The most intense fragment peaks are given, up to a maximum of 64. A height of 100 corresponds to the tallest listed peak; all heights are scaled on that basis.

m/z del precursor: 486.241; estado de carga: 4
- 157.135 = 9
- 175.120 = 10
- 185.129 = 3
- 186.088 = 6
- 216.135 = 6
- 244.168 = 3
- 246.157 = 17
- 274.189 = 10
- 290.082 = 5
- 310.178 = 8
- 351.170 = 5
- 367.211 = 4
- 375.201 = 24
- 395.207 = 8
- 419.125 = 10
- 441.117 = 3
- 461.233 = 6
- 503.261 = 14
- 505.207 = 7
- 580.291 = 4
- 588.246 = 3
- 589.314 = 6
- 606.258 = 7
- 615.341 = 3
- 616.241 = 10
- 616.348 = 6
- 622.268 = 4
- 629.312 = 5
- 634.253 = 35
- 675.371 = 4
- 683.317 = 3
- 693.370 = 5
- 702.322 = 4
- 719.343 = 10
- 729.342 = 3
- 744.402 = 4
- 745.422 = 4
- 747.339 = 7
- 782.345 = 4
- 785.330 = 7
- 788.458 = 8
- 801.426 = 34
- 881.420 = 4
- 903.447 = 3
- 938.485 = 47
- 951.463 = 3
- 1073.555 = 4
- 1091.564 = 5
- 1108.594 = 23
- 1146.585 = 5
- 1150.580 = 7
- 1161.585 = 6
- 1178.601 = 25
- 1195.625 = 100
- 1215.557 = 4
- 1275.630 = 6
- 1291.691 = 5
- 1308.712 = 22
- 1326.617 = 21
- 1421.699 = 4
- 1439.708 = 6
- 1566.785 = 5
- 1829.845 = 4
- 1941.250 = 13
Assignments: y1 = 175.120 | int GQ = 186.088 | b2 = 216.135 | y2 = 246.157 | int C[Carbamidomethyl]E = 290.082 | y3 = 375.201 | int SGLH = 395.207 | int C[Carbamidomethyl]EE = 419.125 | y8-NH3^2+ = 461.233 | y4 = 503.261 | b4 = 505.207 | y11-H2O^2+ = 589.314 | a5 = 606.258 | b5-H2O = 616.241 | y5 = 616.348 | b5 = 634.253 | a6 = 719.343 | y6 = 744.402 | b6 = 747.339 | y7 = 801.426 | y8 = 938.485 | y10-NH3 = 1091.564 | y10 = 1108.594 | y11-NH3 = 1178.601 | y11 = 1195.625 | y12-NH3 = 1291.691 | y12 = 1308.712 | b12 = 1326.617 | b13-H2O = 1421.699 | b13 = 1439.708 | y14 = 1566.785
Likeliest peptide: SKC[Carbamidomethyl]EELSGLHGQLQEAR, near certain
Chemical formula: C79H132N26O29S; Theoretical neutral mass: 1940.9374 Da; Explained intensity: 75%; Bonds covered: 14 of 16; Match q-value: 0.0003; Organism: Homo sapiens; Observed mass: 1940.935 Da; Order not fixed by the main ion series: S1-K2, G8-L9

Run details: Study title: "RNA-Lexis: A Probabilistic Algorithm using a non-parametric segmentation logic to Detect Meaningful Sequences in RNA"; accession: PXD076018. Biological source: Homo sapiens. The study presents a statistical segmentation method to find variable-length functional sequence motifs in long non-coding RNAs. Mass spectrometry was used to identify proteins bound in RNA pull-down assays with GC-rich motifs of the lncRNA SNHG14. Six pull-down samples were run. Digestion enzyme: trypsin. Instrument of acquisition: Orbitrap Exploris 480. These are deconvoluted peaks, so an ion of higher charge, the precursor included, can appear at its 1+ m/z.